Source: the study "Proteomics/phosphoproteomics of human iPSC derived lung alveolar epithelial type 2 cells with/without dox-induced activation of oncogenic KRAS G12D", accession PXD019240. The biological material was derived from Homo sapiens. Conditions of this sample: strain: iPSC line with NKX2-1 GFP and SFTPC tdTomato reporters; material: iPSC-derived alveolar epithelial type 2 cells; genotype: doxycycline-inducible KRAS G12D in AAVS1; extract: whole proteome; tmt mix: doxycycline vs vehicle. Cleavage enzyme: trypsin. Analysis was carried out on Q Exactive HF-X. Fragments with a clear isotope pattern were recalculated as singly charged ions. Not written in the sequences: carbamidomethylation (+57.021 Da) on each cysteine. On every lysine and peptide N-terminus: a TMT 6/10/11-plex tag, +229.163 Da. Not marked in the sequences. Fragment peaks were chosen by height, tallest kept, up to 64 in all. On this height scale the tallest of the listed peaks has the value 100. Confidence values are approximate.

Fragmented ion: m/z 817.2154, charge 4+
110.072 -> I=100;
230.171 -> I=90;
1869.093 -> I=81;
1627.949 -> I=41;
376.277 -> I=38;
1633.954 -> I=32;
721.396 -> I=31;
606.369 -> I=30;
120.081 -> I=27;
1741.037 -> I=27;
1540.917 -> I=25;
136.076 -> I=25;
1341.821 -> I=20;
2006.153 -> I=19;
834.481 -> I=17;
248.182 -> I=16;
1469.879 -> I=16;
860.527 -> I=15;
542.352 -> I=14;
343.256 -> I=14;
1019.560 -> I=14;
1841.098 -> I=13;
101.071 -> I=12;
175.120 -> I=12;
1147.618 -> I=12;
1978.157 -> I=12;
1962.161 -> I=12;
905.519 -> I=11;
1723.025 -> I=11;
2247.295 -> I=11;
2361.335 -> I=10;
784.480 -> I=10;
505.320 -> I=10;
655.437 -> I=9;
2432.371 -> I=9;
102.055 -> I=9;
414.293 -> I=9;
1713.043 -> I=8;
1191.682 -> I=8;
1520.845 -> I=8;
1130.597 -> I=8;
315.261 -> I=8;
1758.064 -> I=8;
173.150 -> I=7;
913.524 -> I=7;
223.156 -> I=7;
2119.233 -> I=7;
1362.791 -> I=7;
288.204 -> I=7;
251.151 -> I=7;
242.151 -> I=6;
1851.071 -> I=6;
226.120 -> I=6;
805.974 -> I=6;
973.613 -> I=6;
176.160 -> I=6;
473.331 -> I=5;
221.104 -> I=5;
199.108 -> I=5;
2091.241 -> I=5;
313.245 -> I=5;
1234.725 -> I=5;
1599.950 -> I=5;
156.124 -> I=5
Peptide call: LAQLEEAKQASIQHIQNAIDTEK (prob. 0.99)
Mods: only the fixed ones
Calculated mass: 3264.8286 Da
Error: +1.2 ppm
Share of listed intensity explained: 77%
Protein's organism: Homo sapiens
Peak assignments: 110.072 = immonium H, 230.171 = tag ion, 1869.093 = b13, 1627.949 = b11, 376.277 = y1, 721.396 = y4, 606.369 = y3, 1741.037 = b12, 1540.917 = b10, 1341.821 = b8, 2006.153 = b14, 834.481 = y5, 1469.879 = b9, 542.352 = b3, 343.256 = b1, 1019.560 = y7, 1841.098 = a13, 101.071 = immonium Q, 1147.618 = y8, 1978.157 = a14, 905.519 = y6, 1723.025 = b12-H2O, 2247.295 = b16, 2361.335 = b17, 784.480 = b5, 505.320 = y2, 655.437 = b4, 2432.371 = b18, 102.055 = immonium E, 414.293 = b2, 1713.043 = a12, 1130.597 = y8-NH3, 315.261 = a1, 913.524 = b6, 223.156 = HI-CO internal, 2119.233 = b15, 251.151 = HI internal, 242.151 = QL internal, 1851.071 = b13-H2O, 2091.241 = a15, 1599.950 = a11